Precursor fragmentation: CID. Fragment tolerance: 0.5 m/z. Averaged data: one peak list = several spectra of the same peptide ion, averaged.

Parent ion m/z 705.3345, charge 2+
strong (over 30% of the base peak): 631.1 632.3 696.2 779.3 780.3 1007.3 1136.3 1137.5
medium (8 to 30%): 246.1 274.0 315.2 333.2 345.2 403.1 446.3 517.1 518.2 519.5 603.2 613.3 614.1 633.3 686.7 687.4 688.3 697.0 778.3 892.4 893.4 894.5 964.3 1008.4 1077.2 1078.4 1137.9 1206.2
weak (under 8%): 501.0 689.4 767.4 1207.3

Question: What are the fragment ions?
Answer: 333.2: y3 +EGK | 446.3: y4 +L | 517.1: y5 +A | 779.3: y7 +FD | 892.4: y8 +I | 1007.3: y9 +D | 1136.3: y10 +E | 274.0: b2 +C(cam)L | 403.1: b3 +E | 518.2: b4 +D | 631.1: b5 +I | 778.3: b6 +F | 964.3: b8 +DA | 1077.2: b9 +L | 1206.2: b10 +E | 315.2: y3-H2O | 501.0: b4-NH3 | 613.3: b5-H2O | 246.1: a2 | 603.2: a5 | 696.2: p-H2O++ | 780.3: y7 13C | 1008.4: y9 13C | 1137.5: y10 13C | 1207.3: b10 13C

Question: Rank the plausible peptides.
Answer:
1. C(cam)LEDIFDALEGK | 99%

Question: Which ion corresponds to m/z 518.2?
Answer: Peak at m/z 518.2, assigned b4: the first 4 residues (CLED), charge 1+.

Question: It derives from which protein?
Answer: Carnitine O-palmitoyltransferase 2, mitochondrial (Cpt2, P18886), residues 643 to 654.